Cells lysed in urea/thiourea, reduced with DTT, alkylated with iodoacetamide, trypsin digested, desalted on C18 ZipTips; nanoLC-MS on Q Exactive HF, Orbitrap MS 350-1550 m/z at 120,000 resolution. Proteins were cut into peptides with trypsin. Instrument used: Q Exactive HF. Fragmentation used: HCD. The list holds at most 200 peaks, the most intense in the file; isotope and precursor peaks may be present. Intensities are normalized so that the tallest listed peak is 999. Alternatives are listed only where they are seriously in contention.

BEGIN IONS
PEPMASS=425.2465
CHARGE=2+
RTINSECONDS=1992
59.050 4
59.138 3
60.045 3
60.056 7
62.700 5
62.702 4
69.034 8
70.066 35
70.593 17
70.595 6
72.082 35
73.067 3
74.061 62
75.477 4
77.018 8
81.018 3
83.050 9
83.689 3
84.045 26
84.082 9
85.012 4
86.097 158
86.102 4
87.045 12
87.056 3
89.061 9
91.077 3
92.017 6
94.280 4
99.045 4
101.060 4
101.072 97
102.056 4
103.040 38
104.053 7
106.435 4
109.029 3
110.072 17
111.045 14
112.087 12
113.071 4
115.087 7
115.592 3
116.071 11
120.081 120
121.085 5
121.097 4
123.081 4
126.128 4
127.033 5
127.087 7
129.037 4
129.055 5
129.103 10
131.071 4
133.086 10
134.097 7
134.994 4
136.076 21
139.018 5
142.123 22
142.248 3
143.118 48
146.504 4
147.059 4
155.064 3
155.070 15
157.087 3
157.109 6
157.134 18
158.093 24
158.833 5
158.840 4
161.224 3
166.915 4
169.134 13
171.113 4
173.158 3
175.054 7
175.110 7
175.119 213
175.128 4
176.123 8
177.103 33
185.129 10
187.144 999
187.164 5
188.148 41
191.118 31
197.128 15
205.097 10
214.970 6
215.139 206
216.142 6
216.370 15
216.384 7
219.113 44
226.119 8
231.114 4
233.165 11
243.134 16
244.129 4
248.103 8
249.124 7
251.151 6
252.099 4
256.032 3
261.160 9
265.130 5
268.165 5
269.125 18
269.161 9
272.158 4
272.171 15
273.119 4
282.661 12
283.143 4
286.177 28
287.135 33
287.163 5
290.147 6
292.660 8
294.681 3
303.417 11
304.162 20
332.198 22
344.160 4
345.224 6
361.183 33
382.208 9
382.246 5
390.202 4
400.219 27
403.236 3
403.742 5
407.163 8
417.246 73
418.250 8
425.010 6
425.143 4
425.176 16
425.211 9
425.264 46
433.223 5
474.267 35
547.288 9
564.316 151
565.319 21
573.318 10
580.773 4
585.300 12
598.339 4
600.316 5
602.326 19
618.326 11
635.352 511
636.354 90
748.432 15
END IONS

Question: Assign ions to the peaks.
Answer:
* 74.061 = a1
* 84.045 = immonium E-H2O
* 86.097 = immonium L/I
* 102.056 = immonium E
* 112.087 = immonium R-NH3
* 120.081 = immonium F
* 121.085 = immonium F+i
* 157.109 = y1-H2O
* 157.134 = int. LA-CO
* 158.093 = y1-NH3
* 175.119 = y1
* 176.123 = y1+i
* 185.129 = int. LA
* 187.144 = a2
* 188.148 = a2+i
* 191.118 = int. AF-CO
* 197.128 = b2-H2O
* 215.139 = b2
* 216.142 = b2+i
* 219.113 = int. AF
* 233.165 = int. FL-CO
* 243.134 = int. LE
* 261.160 = int. FL
* 268.165 = b3-H2O
* 282.661 = y4(2+)
* 286.177 = b3
* 287.135 = y2-NH3
* 304.162 = y2
* 332.198 = int. LAF
* 390.202 = int. FLE
* 400.219 = y3-NH3
* 417.246 = y3
* 418.250 = y3+i
* 547.288 = y4-NH3
* 564.316 = y4
* 565.319 = y4+i
* 618.326 = y5-NH3
* 635.352 = y5
* 636.354 = y5+i
* 748.432 = y6

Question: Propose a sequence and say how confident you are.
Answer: TLAFLER
Reliability: confident
Other candidates: none close

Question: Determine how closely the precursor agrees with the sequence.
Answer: theoretical_mz=425.2451; error=+3.3 ppm.

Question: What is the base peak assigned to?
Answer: m/z 187.144 = a2; the first 2 residues (TL), charge 1+, minus CO.